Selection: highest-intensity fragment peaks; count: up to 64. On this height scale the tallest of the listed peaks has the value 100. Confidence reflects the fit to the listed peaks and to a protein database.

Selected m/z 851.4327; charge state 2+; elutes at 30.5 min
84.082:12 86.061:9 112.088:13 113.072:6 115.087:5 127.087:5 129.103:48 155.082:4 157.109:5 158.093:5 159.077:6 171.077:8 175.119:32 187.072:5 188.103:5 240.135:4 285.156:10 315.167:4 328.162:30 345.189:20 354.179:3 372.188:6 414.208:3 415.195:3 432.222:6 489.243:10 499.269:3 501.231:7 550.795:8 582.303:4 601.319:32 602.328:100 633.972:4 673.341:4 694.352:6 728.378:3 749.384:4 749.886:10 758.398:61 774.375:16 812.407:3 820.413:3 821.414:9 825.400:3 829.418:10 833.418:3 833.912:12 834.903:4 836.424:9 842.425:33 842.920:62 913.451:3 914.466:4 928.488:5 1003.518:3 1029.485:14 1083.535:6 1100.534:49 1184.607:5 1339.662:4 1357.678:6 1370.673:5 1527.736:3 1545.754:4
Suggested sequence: GEKGETGLRGDIGSP(ox)GR
Estimated probability: 0.75
Neutral mass: 1700.851 Da
Labelled peaks: 602.33 -> y6 | 842.92 -> p-NH3++ | 758.40 -> y15++ | 1100.53 -> b11 | 842.43 -> p-H2O++ | 601.32 -> y12++ | 175.12 -> y1 | 328.16 -> y3-NH3 | 345.19 -> y3 | 774.38 -> y8 | 112.09 -> imm R-NH3 | 84.08 -> imm K-NH3 | 749.89 -> y15-NH3++ | 489.24 -> y5 | 550.80 -> y11++ | 171.08 -> int P(ox)G | 501.23 -> b5 | 694.35 -> y14++ | 432.22 -> y4 | 372.19 -> b4 | 1357.68 -> b14 | 159.08 -> a2 | 1370.67 -> y14-NH3 | 158.09 -> y1-NH3 | 157.11 -> y1-H2O | 187.07 -> b2 | 928.49 -> b9 | 1184.61 -> y12-NH3 | 315.17 -> b3 | 1339.66 -> b14-H2O | 414.21 -> y4-H2O | 354.18 -> b4-H2O | 913.45 -> y9-NH3 | 415.20 -> y4-NH3 | 1527.74 -> b16

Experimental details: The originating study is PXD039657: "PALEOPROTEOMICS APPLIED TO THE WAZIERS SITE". Experimental condition: material: ancient bone (Pleistocene); extract: eFASP tryptic digest. The protease here was trypsin. MS/MS acquired on Q Exactive Plus.